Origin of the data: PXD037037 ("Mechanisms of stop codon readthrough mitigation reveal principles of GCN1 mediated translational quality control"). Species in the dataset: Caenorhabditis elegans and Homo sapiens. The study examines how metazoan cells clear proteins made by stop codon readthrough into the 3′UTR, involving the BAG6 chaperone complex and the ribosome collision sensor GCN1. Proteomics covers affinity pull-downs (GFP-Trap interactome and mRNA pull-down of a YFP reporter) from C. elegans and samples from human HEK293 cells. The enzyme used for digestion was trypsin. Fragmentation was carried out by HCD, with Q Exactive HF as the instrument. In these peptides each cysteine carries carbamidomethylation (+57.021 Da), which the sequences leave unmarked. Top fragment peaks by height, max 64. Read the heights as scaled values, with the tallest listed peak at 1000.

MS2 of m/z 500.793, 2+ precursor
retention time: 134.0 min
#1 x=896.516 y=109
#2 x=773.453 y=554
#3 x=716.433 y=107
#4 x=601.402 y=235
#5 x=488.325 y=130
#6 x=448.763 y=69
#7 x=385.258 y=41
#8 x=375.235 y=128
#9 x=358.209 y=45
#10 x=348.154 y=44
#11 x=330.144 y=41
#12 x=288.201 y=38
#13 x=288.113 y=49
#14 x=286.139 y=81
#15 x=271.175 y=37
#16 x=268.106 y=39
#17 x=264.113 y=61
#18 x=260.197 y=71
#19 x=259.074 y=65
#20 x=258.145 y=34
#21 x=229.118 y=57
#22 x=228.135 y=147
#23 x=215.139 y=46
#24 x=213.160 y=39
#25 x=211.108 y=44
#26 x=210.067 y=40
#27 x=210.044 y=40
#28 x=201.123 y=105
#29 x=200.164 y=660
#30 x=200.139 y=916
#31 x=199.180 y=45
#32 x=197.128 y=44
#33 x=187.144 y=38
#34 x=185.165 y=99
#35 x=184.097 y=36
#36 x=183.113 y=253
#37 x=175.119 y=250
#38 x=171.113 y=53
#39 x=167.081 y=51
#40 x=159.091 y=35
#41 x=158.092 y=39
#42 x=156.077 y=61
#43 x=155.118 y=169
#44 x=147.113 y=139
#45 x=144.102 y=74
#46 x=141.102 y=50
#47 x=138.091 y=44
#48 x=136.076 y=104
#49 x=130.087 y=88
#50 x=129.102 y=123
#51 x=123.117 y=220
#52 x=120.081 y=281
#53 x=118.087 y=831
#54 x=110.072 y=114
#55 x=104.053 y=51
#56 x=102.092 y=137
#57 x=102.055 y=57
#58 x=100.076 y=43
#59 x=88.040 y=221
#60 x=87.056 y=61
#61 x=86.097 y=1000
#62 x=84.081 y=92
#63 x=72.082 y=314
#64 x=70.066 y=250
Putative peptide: NLGDLLSLR 99%
Mods: none
Theoretical neutral mass: 999.5713 Da
Share of listed intensity explained: 42%
Cleavages seen: 7 of 8
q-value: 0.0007
Protein: UTP--glucose-1-phosphate uridylyltransferase (CELE_D1005.2, Q18910)
Protein positions: 356-364
Taxon: Caenorhabditis elegans
Measured neutral mass: 999.571 Da
Peaks accounted for: 86.097 is imm L/I | 87.056 is a1 | 88.040 is imm D | 158.092 is y1-NH3 | 175.119 is y1 | 200.139 is a2 | 211.108 is b2-NH3 | 228.135 is b2 | 271.175 is y2-NH3 | 286.139 is internal-LGD | 288.201 is y2 | 358.209 is y3-NH3 | 375.235 is y3 | 488.325 is y4 | 601.402 is y5 | 716.433 is y6 | 773.453 is y7